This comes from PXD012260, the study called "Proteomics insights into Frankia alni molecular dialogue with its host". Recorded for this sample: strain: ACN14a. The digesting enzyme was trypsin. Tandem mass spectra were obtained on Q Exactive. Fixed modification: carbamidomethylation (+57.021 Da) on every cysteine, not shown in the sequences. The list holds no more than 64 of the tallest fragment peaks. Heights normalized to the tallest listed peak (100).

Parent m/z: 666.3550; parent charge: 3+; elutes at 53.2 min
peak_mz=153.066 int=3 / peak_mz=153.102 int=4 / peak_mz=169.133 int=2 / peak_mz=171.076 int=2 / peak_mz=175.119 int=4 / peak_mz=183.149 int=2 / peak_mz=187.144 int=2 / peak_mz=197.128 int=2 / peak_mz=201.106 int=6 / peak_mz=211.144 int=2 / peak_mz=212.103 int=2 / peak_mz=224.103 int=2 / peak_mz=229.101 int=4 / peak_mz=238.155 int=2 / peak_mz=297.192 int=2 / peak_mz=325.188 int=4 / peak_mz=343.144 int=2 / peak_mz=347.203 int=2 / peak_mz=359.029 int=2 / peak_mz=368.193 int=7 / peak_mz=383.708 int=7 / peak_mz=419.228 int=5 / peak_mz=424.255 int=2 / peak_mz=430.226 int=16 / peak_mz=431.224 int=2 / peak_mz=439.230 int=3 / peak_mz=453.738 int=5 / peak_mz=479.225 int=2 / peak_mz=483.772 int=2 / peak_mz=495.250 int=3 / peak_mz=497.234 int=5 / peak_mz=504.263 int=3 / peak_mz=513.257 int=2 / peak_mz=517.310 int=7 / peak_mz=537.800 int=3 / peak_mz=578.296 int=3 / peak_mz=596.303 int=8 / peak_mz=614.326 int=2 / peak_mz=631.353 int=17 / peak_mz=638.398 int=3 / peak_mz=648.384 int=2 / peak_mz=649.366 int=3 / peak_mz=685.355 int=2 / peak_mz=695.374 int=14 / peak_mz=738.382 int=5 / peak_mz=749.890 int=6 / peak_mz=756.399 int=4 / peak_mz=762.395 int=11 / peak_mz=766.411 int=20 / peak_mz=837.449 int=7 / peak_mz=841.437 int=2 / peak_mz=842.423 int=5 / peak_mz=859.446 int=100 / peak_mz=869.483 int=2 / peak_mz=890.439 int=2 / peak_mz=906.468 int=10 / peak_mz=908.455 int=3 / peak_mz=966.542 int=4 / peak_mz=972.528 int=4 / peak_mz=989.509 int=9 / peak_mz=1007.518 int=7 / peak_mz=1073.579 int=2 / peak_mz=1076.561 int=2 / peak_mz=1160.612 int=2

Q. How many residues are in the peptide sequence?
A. 21 residues.

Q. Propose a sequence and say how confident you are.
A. VPAGVGDVAASTLPMNGLTAR
Certainty: 99%

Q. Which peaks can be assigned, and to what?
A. 175.12 [y(1) +R], 347.20 [y(3) +TA], 517.31 [y(5) +GL], 631.35 [y(6) +N], 762.40 [y(7) +M], 859.45 [y(8) +P], 430.23 [y(8)^2+], 972.53 [y(9) +L], 1073.58 [y(10) +T], 1160.61 [y(11) +S], 197.13 [b(2) +VP], 325.19 [b(4) +AG], 424.26 [b(5) +V], 596.30 [b(7) +GD], 695.37 [b(8) +V], 766.41 [b(9) +A], 837.45 [b(10) +A], 614.33 [y(6)-NH3], 841.44 [y(8)-H2O], 842.42 [y(8)-NH3], 749.89 [y(15)-H2O^2+], 578.30 [b(7)-H2O], 906.47 [b(11)-H2O], 1007.52 [b(12)-H2O], 169.13 [a(2)], 297.19 [a(4)], 183.15 [LP-CO internal], 201.11 [PM-CO internal], 211.14 [LP internal], 229.10 [PM internal], 343.14 [PMN internal], 497.23 [PAGVGD internal]

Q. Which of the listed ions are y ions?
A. y1, y3, y5, y6, y7, y8, y9, y10 and y11.

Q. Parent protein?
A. Zinc-binding oxidoreductase (FRAAL1683, Q0RQ40), residues 113 to 133.

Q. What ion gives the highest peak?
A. The peak at m/z 859.446 is assigned to y(8), which represents the last 8 residues (PMNGLTAR), charge 1+.

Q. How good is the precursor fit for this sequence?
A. Compared with the calculated m/z (666.3543), the error amounts to +1.0 ppm.